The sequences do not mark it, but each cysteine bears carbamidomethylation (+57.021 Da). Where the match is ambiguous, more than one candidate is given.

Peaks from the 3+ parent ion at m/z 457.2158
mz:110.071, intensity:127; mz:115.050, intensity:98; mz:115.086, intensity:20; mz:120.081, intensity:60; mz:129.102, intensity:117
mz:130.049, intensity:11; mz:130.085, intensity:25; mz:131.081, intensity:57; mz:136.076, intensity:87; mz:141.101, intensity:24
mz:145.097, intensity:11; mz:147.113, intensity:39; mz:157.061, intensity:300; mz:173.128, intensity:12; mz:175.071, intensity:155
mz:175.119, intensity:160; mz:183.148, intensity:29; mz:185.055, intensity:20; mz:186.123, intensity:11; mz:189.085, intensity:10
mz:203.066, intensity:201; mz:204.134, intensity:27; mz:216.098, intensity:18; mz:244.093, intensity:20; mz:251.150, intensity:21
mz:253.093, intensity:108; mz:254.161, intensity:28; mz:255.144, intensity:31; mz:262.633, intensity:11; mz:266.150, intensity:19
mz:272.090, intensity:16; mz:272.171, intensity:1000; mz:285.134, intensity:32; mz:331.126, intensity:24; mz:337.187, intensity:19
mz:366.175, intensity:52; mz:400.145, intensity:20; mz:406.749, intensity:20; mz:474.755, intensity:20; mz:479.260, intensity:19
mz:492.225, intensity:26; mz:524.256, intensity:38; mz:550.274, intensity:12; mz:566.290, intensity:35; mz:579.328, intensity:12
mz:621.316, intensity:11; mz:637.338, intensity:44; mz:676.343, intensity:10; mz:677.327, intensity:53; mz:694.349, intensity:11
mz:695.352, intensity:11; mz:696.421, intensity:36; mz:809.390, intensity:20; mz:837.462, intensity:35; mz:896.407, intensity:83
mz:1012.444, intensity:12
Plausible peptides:
* SDSDQSLLHDPR - 99%
Mods: none
Error: -1.0 ppm
Bonds covered: 7 of 11
Taxon: Homo sapiens
Residues whose order the peaks leave open: S1-D2, S3-Q5, S6-L7
Ion assignments: 272.171 (y2); 203.066 (b2); 175.119 (y1); 175.071 (a2); 110.071 (imm. H); 253.093 (HD internal); 366.175 (LHD internal); 637.338 (y5); 524.256 (y4); 837.462 (y7); 255.144 (y2-17); 254.161 (y2-18); 492.225 (b9(2+)); 331.126 (SDQ internal); 251.150 (LH internal); 185.055 (b2-18); 244.093 (DQ internal); 479.260 (LLHD internal); 216.098 (QS internal); 272.090 (b3-18); 262.633 (y4(2+))

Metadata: Derived from Homo sapiens. The proteins were cleaved with trypsin. MS2 spectra: HCD, acquired on Q Exactive.